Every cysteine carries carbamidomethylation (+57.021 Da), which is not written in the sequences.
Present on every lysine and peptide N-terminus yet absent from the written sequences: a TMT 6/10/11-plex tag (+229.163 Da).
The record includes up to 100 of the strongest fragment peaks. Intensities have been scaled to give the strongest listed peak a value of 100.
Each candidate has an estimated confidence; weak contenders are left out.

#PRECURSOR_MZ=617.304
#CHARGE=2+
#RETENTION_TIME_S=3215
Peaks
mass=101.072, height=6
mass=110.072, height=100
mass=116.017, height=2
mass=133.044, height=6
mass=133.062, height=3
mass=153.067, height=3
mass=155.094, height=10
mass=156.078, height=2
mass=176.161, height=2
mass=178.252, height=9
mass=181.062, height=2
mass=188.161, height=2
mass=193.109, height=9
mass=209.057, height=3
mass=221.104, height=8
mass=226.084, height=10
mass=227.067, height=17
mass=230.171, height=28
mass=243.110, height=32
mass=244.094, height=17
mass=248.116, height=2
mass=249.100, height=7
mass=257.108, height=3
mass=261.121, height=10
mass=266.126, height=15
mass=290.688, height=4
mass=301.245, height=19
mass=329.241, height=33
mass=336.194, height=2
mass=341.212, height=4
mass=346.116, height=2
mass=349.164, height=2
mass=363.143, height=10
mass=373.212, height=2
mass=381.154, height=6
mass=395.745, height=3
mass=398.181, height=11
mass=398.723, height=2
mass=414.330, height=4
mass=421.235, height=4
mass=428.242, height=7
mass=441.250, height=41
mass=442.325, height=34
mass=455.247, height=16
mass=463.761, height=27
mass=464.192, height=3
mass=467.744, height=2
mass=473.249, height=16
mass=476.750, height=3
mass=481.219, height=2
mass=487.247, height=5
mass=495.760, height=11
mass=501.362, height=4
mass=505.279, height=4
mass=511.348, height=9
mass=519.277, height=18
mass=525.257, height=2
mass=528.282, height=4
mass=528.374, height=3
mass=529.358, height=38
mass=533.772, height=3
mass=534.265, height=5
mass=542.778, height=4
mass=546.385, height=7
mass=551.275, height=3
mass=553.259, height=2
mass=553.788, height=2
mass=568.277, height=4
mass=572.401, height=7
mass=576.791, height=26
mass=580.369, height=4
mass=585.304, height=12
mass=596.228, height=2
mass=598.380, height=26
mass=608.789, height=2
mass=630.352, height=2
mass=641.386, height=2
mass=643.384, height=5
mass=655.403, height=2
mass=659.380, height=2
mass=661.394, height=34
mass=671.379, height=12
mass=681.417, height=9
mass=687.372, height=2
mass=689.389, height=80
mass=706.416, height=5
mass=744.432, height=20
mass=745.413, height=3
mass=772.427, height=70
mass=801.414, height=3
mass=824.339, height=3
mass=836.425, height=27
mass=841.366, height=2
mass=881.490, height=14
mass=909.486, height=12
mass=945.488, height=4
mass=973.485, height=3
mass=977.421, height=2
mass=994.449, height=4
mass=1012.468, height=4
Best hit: VLSCM[+15.9949]HQN
Posterior probability: 99%
Lower-ranked matches: none close
Cleavages seen: 7 of 7; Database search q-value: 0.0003; From protein: ATP-dependent RNA helicase CshA (Dhaf_3118, B8G080); Organism: Desulfitobacterium hafniense; Observed mass: 1232.593 Da
Ion assignments:
mz,ion
133.062,y1
261.121,y2
398.181,y3
329.241,b1
442.325,b2
529.358,b3
689.389,b4
836.425,b5
973.485,b6
487.247,b6^2
551.275,b7^2
243.110,y2-H2O
244.094,y2-NH3
381.154,y3-NH3
481.219,y4-CH4SO
841.366,y7-CH4SO
511.348,b3-H2O
671.379,b4-H2O
772.427,b5-CH4SO
909.486,b6-CH4SO
301.245,a1
414.330,a2
501.362,a3
661.394,a4
945.488,a6
585.304,parent-CH4SO^2
608.789,parent-NH3^2
101.072,imm Q
110.072,imm H
133.044,imm C(cam)
230.171,cleaved tag

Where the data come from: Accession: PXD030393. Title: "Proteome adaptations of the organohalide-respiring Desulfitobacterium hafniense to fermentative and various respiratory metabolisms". In terms of species, the sample is from Desulfitobacterium hafniense DCB-2. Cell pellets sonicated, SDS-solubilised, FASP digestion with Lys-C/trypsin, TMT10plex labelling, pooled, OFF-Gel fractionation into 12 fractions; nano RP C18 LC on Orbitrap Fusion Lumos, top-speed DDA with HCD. Digestion: trypsin. Instrument used: Orbitrap Fusion Lumos. Fragmentation used: HCD.